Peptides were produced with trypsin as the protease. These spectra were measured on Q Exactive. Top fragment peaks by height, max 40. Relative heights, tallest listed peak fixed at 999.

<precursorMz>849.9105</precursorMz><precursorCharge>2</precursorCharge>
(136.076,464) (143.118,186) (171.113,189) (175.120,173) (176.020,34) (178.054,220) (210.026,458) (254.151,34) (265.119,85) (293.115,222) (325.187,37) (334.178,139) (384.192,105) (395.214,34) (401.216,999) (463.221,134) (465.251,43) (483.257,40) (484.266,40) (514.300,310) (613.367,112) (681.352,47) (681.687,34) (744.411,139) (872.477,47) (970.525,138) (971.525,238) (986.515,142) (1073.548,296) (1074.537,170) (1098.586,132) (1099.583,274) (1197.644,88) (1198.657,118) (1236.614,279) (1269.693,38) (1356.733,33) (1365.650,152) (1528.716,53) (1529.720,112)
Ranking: {"AVYEYSNQMVIPER": "99%"}
Modified residues: none | Chemical formula: C75H115N19O24S | Cleavages seen: 11 of 13 | Precursor neutral mass: 1697.806 Da
Peak labels: 136.076: imm Y, 143.118: a2, 171.113: b2, 175.120: y1, 265.119: internal YE-CO, 293.115: internal YE, 334.178: b3, 384.192: y3-NH3, 401.216: y3, 463.221: b4, 514.300: y4, 613.367: y5, 744.411: y6, 872.477: y7, 986.515: y8, 1073.548: y9, 1236.614: y10, 1365.650: y11, 1528.716: y12